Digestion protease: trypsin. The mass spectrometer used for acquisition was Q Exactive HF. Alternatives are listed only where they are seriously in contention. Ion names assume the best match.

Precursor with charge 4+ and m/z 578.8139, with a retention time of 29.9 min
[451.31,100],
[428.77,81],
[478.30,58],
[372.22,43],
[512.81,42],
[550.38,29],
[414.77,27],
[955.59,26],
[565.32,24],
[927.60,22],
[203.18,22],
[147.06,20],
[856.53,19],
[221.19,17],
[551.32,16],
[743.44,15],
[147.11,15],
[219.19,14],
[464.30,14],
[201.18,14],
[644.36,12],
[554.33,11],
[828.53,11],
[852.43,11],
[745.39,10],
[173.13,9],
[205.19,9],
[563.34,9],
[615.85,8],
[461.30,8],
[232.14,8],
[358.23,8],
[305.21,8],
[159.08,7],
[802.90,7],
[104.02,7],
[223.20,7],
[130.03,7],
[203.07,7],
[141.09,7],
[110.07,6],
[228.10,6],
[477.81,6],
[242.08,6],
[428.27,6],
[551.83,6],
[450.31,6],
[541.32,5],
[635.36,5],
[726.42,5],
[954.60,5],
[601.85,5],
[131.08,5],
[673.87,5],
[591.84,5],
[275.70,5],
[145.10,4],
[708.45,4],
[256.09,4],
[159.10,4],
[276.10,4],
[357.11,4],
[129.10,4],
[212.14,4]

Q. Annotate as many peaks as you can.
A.
451.31 y1 +K(itraq8)
550.38 y2 +V
275.70 y2++
708.45 y4 +GT
743.44 b4
372.22 b4++
856.53 b5 +L
428.77 b5++
955.59 b6 +V
478.30 b6++
565.32 b7++ +C(pam)
615.85 b8++ +T
644.36 b9++ +G
745.39 b11++ +SD
802.90 b12++ +D
726.42 b4-NH3
635.36 b9-H2O++
828.53 a5
927.60 a6
131.08 int TG-CO
159.08 int TG
203.07 int SD
276.10 int C(pam)T

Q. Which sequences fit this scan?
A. (itraq8)-RGPQLVC(pam)TGSDDGTVK(itraq8) (prob. 0.90)

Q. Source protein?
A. U5 small nuclear ribonucleoprotein 40 kDa protein (SNRNP40, A0A452DZM1), residues 163 to 178; it is shared, with other genes numbering 1.

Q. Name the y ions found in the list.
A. y1, y2 and y4.

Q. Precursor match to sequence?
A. m/z (calc) = 578.8177; error = -6.5 ppm.